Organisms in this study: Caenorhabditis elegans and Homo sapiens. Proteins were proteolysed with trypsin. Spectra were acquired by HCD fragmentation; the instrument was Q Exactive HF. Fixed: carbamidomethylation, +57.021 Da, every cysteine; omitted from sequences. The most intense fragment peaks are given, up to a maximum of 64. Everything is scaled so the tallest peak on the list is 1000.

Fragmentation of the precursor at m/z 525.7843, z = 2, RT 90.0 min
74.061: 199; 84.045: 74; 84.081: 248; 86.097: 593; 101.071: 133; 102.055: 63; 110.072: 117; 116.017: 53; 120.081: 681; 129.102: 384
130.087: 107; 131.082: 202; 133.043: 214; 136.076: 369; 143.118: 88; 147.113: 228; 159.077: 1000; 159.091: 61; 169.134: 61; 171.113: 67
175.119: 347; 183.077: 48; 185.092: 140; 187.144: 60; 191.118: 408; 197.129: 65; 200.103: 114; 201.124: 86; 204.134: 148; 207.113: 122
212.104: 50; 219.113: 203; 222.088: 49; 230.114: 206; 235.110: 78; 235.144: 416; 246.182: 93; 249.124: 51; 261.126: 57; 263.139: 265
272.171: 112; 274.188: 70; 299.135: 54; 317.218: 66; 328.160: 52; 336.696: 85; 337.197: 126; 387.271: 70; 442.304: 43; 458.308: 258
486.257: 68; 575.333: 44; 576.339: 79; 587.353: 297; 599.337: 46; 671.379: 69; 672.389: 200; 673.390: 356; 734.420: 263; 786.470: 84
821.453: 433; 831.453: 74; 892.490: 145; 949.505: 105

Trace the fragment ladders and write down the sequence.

The precursor is at m/z 525.7843, its charge is 2+, and its neutral mass is 1049.554 Da.

In the y series, reading runs from the C-terminus and begins at water plus a proton (19.018):
y1 175.119: +156.101 = R
y2 274.188: +99.069 = V
y3 387.271: +113.083 = L/I
y4 458.308: +71.037 = A
y5 587.353: +129.045 = E
y6 734.420: +147.067 = F
y7 821.453: +87.033 = S
y8 892.490: +71.037 = A
y9 949.505: +57.015 = G
Beyond the last y ion, up to the whole peptide (MH+): 101.06 = T

b ions, from the N-terminus, starting at a proton (1.007):
b2 159.077: +158.070 = a gap that may be A + S, or G + T (this step gives no order)
b3 230.114: +71.037 = A

Match = TGASFEALVR, mass (calc.) = 1049.551 Da. The masses do not tell L from I, so that choice is not read from the ladders.

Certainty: 99%
Assigned peaks: 175.119 y1, 274.188 y2, 387.271 y3, 458.308 y4, 587.353 y5, 734.420 y6, 821.453 y7, 892.490 y8, 949.505 y9, 159.077 b2, 230.114 b3, 212.104 b3-18, 299.135 b4-18, 74.061 a1, 131.082 a2, 207.113 internal SF-28, 235.110 internal SF, 84.045 immonium E-18, 86.097 immonium L/I, 102.055 immonium E, 120.081 immonium F